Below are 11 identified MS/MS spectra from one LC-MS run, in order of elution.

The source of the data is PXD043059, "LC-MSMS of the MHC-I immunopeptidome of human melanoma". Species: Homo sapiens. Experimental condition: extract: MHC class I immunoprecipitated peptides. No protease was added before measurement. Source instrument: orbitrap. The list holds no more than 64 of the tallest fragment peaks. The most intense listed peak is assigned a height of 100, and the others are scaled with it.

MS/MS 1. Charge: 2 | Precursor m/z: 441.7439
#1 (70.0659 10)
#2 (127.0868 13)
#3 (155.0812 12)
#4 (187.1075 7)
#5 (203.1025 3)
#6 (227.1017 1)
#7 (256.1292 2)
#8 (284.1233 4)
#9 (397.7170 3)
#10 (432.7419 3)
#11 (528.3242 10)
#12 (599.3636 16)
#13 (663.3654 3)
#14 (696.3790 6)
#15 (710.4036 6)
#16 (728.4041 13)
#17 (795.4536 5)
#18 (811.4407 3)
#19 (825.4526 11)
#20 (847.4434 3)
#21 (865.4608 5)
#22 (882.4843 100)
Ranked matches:
1. GPEAGRKPA - 99%
Protein match: Protein PRRC2A (PRRC2A, P48634) | Order taken from the database: G5-K7, P8-A9
Fragment matches: 599.36 y6+, 728.40 y7+, 127.09 a2+, 155.08 b2+, 825.45 y8+, 70.07 imm. P, 528.32 y5+, 187.11 y2+, 696.38 b7+, 284.12 b3+, 432.74 p-H2O++, 256.13 a3+, 227.10 PE internal

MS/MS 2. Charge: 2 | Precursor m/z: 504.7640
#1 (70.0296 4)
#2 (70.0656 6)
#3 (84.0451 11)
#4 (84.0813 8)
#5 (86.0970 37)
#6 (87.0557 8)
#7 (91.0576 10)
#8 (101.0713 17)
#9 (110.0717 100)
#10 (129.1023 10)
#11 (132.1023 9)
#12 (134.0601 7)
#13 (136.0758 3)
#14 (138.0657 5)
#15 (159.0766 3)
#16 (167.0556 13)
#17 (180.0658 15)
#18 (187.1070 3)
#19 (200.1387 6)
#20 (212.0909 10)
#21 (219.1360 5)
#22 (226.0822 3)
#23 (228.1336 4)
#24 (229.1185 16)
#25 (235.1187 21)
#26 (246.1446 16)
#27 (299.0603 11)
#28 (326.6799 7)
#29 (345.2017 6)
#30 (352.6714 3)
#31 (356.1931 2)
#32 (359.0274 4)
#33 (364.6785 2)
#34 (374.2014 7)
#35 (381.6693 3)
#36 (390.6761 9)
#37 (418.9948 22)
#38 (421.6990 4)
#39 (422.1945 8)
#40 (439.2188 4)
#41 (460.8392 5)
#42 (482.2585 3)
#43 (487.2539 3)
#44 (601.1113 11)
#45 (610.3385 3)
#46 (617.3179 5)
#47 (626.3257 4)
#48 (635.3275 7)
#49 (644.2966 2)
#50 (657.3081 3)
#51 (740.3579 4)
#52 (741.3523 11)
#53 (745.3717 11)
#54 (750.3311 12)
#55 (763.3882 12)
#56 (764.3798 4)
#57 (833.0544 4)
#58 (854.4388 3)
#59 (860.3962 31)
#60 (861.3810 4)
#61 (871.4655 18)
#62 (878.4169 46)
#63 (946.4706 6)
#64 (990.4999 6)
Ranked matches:
1. HPKNSAQNL - 99%
Protein match: Zinc finger-containing ubiquitin peptidase 1 (ZUP1, Q96AP4) | Order taken from the database: K3-A6
Fragment matches: 110.07 imm. H, 86.10 imm. L/I, 860.40 b8-NH3+, 235.12 b2+, 871.47 y8+, 101.07 imm. Q, 246.14 y2+, 229.12 y2-NH3+, 763.39 b7+, 745.37 b7-H2O+, 84.05 imm. Q-NH3, 132.10 y1+, 87.06 imm. N, 84.08 imm. K-NH3, 374.20 y3+, 635.33 b6+, 345.20 b3-H2O+, 70.07 imm. P, 617.32 b6-H2O+, 439.22 b8++, 626.33 PKNSAQ internal, 228.13 y2-H2O+, 854.44 y8-NH3+, 159.08 SA internal, 356.19 y3-H2O+

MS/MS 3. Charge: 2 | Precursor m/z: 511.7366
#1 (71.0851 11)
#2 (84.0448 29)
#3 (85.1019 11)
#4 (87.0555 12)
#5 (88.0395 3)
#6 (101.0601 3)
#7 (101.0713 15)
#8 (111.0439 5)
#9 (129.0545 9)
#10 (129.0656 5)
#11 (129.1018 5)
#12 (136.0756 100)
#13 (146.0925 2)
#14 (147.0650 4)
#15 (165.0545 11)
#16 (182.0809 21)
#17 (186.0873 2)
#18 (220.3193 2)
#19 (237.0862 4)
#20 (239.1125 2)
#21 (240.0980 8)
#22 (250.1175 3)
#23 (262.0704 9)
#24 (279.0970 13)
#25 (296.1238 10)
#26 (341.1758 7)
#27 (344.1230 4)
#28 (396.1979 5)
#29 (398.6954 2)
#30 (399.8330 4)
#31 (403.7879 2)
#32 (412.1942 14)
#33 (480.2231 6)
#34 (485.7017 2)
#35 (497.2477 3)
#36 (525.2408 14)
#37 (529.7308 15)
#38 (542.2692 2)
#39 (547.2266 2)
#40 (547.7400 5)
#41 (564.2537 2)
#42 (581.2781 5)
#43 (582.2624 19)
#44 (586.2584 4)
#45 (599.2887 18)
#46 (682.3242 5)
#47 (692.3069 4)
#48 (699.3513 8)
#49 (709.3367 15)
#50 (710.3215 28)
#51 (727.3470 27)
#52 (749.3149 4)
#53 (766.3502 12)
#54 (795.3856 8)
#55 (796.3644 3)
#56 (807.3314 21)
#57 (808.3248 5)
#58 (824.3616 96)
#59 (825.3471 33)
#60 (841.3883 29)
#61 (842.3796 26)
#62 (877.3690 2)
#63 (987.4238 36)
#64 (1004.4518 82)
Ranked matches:
1. QQREGQNY - 99%
Protein match: NADH dehydrogenase [ubiquinone] 1 beta subcomplex subunit 10 (NDUFB10, O96000) | Order taken from the database: R3-E4
Fragment matches: 136.08 imm. Y, 824.36 b7-NH3+, 841.39 b7+, 84.04 imm. E-H2O, 710.32 b6-NH3+, 727.35 b6+, 182.08 y1+, 582.26 b5-NH3+, 599.29 b5+, 101.07 a1+, 709.34 b6-H2O+, 412.19 b7-H2O++, 525.24 b4-NH3+, 279.10 y2-NH3+, 766.35 y6+, 87.06 imm. N, 296.12 y2+, 699.35 a6+, 240.10 b2-NH3+, 581.28 b5-H2O+, 396.20 b3-NH3+, 749.31 y6-NH3+, 186.09 GQ internal, 239.11 b2-H2O+, 542.27 b4+

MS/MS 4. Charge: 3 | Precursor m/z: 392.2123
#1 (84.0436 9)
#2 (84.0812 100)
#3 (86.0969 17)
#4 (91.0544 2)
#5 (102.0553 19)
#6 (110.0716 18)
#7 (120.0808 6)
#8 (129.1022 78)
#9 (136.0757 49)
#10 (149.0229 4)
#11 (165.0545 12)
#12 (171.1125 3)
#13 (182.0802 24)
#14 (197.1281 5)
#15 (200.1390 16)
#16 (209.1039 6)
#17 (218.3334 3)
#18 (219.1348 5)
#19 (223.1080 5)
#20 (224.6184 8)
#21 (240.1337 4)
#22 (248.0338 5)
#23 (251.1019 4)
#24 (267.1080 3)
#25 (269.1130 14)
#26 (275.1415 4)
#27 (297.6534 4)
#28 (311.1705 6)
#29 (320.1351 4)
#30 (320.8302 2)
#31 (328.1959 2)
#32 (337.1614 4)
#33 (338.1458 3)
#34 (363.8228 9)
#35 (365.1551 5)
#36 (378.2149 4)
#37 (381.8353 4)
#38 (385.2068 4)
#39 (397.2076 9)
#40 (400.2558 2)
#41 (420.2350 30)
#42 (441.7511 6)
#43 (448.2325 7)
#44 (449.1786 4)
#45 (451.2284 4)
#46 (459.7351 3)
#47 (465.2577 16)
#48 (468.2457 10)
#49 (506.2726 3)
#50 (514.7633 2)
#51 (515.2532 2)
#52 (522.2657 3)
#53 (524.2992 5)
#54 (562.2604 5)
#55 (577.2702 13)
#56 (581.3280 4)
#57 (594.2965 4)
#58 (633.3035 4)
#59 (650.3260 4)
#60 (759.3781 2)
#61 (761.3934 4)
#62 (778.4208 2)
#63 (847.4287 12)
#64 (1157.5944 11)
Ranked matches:
1. KQAHELAKSY - 99%
Protein match: GTPase NRas (NRAS, P01111) | Order taken from the database: K1-Q2
Fragment matches: 84.08 imm. K-NH3, 136.08 imm. Y, 182.08 y1+, 102.06 imm. E, 110.07 imm. H, 86.10 imm. L/I, 465.26 b4+, 269.11 y2+, 577.27 b5-NH3+, 847.43 y7+, 468.25 y4+, 84.04 imm. E-H2O, 397.21 y3+, 224.62 b4-NH3++, 448.23 b4-NH3+, 120.08 b2-H2O++, 311.17 b3-NH3+, 251.10 y2-H2O+, 761.39 b7-NH3+, 240.13 b2-NH3+, 320.14 AHE-H2O internal, 581.33 y5+, 337.16 QAH internal, 451.23 y8-NH3++, 594.30 b5+, 297.65 b5++, 459.74 y8++, 338.15 AHE internal, 778.42 b7+, 515.25 y9-NH3++, 514.76 y9-H2O++, 400.26 LAKS internal, 328.20 b3+

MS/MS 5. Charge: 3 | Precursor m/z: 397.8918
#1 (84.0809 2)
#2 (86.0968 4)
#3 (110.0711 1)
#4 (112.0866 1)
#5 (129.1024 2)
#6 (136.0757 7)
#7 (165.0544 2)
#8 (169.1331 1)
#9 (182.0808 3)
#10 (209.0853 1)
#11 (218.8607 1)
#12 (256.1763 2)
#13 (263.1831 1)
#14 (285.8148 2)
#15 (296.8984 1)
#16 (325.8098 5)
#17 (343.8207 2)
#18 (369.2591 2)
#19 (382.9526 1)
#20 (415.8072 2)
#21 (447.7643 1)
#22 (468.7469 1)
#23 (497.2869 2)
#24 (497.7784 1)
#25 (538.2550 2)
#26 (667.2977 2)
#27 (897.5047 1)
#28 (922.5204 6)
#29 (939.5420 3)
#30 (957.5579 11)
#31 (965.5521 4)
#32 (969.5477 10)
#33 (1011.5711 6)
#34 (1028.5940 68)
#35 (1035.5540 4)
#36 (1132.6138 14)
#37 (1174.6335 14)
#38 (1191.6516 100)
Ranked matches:
1. RVLREERAY - 90%
Protein match: T-complex protein 1 subunit delta (CCT4, P50991) | Order taken from the database: E6-R7
Fragment matches: 1191.65 p+, 136.08 imm. Y, 922.52 b7-NH3+, 1035.55 y8+, 86.10 imm. L/I, 182.08 y1+, 939.54 b7+, 497.29 b8-NH3++, 538.26 y4+, 256.18 b2+, 667.30 y5+, 369.26 b3+, 112.09 imm. R-NH3, 468.75 y7++, 263.18 b4++

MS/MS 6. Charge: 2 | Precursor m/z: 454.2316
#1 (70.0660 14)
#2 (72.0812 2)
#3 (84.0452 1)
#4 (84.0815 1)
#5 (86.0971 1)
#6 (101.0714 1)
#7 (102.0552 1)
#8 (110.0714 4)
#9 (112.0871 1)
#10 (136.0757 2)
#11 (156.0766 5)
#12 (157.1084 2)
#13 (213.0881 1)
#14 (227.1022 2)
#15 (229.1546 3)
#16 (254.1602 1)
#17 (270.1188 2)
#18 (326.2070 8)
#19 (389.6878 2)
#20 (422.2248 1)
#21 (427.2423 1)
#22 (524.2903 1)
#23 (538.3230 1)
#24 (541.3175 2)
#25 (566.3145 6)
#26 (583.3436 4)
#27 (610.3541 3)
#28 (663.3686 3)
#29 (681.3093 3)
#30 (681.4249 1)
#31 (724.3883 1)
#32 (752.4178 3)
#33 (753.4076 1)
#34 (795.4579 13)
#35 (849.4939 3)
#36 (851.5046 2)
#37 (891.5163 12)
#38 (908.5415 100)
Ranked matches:
1. RMGPPVGGH - 85%
Protein match: Heterogeneous nuclear ribonucleoprotein L (HNRNPL, P14866) | Order taken from the database: R1-V6
Fragment matches: 70.07 imm. P, 156.08 y1+, 110.07 imm. H, 72.08 imm. V, 270.12 y3+, 112.09 imm. R-NH3

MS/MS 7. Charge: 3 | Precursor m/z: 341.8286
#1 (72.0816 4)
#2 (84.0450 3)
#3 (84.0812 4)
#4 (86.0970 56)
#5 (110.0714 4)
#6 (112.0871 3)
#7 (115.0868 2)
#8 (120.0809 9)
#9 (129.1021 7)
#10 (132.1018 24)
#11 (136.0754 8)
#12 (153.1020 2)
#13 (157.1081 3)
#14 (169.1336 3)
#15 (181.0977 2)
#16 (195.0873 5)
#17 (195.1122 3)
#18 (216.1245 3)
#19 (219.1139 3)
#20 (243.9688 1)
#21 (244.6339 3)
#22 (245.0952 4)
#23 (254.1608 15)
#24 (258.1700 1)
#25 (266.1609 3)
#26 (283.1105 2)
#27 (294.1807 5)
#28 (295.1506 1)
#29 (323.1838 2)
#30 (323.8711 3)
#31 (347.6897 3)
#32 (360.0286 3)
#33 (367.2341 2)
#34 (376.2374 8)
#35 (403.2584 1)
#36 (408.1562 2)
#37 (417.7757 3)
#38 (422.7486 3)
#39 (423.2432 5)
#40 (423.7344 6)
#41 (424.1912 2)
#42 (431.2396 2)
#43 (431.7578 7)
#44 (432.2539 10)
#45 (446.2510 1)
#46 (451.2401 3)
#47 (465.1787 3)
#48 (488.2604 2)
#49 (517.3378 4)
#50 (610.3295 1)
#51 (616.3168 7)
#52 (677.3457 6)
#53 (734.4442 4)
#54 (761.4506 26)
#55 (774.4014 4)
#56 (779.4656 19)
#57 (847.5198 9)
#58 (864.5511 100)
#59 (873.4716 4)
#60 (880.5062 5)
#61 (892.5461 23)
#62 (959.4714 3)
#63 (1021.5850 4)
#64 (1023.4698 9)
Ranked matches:
1. PM[Oxidation]YGAGHKF - 90%
Protein match: Dual E2 ubiquitin-conjugating enzyme/E3 ubiquitin-protein ligase BIRC6 (BIRC6, Q9NR09) | Order taken from the database: P1-M2, K8-F9
Fragment matches: 120.08 imm. F, 1023.47 p+, 136.08 imm. Y, 616.32 y6+, 294.18 y2+, 84.08 imm. K-NH3, 110.07 imm. H, 245.10 b2+, 465.18 b4+, 216.12 y3++, 244.63 y4++, 408.16 b3+, 488.26 y4+, 431.24 y3+, 181.10 b2-CH4SO+

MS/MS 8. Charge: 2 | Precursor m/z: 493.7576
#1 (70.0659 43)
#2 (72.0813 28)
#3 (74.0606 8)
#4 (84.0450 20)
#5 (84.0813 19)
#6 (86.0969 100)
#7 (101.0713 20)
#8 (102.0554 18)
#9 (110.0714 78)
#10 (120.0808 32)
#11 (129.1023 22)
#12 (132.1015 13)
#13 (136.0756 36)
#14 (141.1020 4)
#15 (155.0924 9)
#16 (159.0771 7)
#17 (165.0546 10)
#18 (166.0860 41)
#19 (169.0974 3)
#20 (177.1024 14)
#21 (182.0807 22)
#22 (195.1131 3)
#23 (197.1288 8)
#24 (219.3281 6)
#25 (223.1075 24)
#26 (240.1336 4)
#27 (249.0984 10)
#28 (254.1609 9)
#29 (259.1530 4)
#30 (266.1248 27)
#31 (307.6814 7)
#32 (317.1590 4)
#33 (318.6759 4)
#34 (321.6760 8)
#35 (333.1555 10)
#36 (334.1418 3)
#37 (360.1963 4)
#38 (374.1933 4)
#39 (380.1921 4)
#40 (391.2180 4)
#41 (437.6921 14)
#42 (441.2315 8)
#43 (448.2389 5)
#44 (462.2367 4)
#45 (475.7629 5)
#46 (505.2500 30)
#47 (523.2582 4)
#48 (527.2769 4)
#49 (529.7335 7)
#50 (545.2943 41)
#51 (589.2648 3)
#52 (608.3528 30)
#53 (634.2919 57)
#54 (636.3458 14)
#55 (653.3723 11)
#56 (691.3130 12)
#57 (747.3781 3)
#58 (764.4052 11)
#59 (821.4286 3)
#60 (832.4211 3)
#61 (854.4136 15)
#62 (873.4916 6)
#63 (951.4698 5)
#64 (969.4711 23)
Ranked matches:
1. HQKEIQGF - 99%
Order taken from the database: H1-Q2, K3-E4
Fragment matches: 86.10 imm. L/I, 110.07 imm. H, 166.09 y1+, 120.08 imm. F, 505.25 b4-H2O+, 608.35 a5+, 266.12 b2+, 223.11 y2+, 84.05 imm. E-H2O, 101.07 imm. Q, 84.08 imm. K-NH3, 102.06 imm. E, 636.35 b5+, 764.41 b6+, 249.10 b2-NH3+, 333.16 y3-H2O+, 523.26 b4+, 318.68 b5++, 374.19 b6-NH3++, 832.42 y7-NH3+, 334.14 y3-NH3+, 747.38 b6-NH3+, 821.43 b7+

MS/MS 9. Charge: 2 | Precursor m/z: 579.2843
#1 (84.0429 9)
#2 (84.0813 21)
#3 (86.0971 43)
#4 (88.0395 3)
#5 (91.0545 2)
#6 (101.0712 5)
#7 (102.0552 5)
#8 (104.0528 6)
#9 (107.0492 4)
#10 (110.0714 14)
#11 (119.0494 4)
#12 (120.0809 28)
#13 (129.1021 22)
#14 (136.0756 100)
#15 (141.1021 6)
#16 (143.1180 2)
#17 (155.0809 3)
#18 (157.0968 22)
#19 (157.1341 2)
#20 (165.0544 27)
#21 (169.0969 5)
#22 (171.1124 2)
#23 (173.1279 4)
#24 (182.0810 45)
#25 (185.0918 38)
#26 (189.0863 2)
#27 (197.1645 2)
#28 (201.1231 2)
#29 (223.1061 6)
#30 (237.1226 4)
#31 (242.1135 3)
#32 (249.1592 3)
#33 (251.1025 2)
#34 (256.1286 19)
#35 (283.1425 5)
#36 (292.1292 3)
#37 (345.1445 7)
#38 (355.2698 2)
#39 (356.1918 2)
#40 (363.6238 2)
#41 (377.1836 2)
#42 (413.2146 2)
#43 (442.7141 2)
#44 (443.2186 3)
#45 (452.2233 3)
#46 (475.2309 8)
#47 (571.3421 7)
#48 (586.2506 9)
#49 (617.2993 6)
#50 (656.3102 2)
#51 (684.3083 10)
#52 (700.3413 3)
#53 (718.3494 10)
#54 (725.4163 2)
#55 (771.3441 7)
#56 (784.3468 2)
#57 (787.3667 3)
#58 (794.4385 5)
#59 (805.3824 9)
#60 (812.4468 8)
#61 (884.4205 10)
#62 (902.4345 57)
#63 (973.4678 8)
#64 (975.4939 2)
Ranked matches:
1. SPAPSTGFGHSL - 99%
Protein match: RNA-binding protein Musashi homolog 1 (MSI1, O43347) | Order taken from the database: S1-P2, G7-F8, H10-L12
Fragment matches: 902.43 y9+, 86.10 imm. L/I, 185.09 b2+, 120.08 imm. F, 157.10 a2+, 256.13 b3+, 110.07 imm. H, 884.42 y9-H2O+, 718.35 y7+, 805.38 y8+, 973.47 y10+, 617.30 y6+, 141.10 PA-CO internal, 169.10 PA internal, 700.34 y7-H2O+, 787.37 y8-H2O+, 201.12 y2-H2O+, 442.71 y9-H2O++, 356.19 y3+, 189.09 ST internal, 413.21 y4+
Probably co-isolated: KIISEPGSYY/2 at m/z 578.80, with 182.08 y1+, 345.14 y2+, 355.27 b3+, 571.34 b5+, 586.25 y5+, 725.42 b7+, 812.45 b8+

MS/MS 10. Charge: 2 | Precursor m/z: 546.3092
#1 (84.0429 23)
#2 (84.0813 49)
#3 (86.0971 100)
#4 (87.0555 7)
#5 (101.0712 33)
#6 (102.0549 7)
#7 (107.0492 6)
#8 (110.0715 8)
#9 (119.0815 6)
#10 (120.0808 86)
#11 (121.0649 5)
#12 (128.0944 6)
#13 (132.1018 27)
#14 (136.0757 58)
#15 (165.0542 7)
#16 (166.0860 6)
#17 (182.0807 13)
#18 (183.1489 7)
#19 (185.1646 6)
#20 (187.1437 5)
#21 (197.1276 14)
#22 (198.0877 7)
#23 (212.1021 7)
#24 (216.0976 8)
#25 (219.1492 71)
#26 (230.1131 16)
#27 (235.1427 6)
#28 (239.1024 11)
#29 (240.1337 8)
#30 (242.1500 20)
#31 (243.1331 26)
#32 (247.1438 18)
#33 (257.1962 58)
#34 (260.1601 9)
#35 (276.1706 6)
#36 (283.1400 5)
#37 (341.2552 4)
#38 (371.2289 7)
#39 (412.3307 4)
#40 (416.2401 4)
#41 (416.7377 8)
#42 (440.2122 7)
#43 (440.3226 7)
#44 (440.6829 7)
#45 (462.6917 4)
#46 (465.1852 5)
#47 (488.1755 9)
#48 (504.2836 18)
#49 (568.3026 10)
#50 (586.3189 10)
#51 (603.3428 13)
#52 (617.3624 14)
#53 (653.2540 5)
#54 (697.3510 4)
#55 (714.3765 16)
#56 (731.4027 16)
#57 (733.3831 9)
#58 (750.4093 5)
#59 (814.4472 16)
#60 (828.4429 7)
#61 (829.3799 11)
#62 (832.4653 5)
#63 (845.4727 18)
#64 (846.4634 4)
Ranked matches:
1. VFKEINTQI - 99%
Protein match: Testis-expressed protein 30 (TEX30, Q5JUR7) | Order taken from the database: V1-F2, K3-E4
Fragment matches: 86.10 imm. L/I, 120.08 imm. F, 219.15 a2+, 84.08 imm. K-NH3, 101.07 imm. Q, 132.10 y1+, 243.13 y2-NH3+, 84.04 imm. E-H2O, 242.15 y2-H2O+, 504.28 b4+, 845.47 y7+, 247.14 b2+, 230.11 TQ internal, 814.45 b7-H2O+, 714.38 b6-NH3+, 731.40 b6+, 617.36 b5+, 260.16 y2+, 216.10 NT internal, 416.74 b7++, 198.09 NT-H2O internal, 371.23 KEI internal, 87.06 imm. N, 212.10 TQ-H2O internal, 102.05 imm. E, 828.44 y7-NH3+, 276.17 FK internal, 832.47 b7+

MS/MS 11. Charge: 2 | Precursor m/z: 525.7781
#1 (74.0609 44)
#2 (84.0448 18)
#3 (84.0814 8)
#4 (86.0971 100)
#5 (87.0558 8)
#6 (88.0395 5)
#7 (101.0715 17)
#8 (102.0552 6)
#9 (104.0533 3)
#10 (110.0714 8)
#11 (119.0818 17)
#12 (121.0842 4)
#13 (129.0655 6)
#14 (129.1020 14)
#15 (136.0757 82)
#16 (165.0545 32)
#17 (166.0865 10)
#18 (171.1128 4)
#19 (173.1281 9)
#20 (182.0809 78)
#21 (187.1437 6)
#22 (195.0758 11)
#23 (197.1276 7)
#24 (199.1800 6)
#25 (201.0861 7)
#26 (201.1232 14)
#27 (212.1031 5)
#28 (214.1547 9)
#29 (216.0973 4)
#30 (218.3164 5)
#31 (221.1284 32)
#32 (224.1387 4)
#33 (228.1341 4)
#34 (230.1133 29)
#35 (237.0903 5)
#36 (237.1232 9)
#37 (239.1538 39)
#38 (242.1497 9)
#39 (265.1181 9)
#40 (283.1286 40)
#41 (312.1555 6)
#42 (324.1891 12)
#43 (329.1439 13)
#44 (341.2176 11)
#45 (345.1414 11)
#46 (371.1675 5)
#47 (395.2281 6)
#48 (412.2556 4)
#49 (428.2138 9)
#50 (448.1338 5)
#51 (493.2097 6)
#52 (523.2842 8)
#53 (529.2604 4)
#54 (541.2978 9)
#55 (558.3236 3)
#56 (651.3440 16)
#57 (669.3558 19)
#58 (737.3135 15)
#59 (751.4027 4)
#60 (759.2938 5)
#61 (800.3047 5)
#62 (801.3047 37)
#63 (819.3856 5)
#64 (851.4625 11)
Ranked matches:
1. QLVAEQVTY - 99%
Protein match: DNA replication licensing factor MCM2 (MCM2, P49736) | Order taken from the database: Q1-L2
Fragment matches: 86.10 imm. L/I, 136.08 imm. Y, 182.08 y1+, 74.06 imm. T, 283.13 y2+, 669.36 b6+, 84.04 imm. E-H2O, 101.07 a1+, 651.34 b6-H2O+, 201.12 VT internal, 329.14 AEQ internal, 324.19 b3-NH3+, 341.22 b3+, 851.46 b8-H2O+, 428.21 VAEQ internal, 541.30 b5+, 214.15 a2+, 173.13 VT-CO internal, 242.15 b2+, 265.12 y2-H2O+, 523.28 b5-H2O+, 201.09 AE internal, 395.23 b4-NH3+, 102.06 imm. E, 171.11 VA internal, 412.26 b4+, 228.13 QV internal, 751.40 b7-NH3+, 224.14 b2-H2O+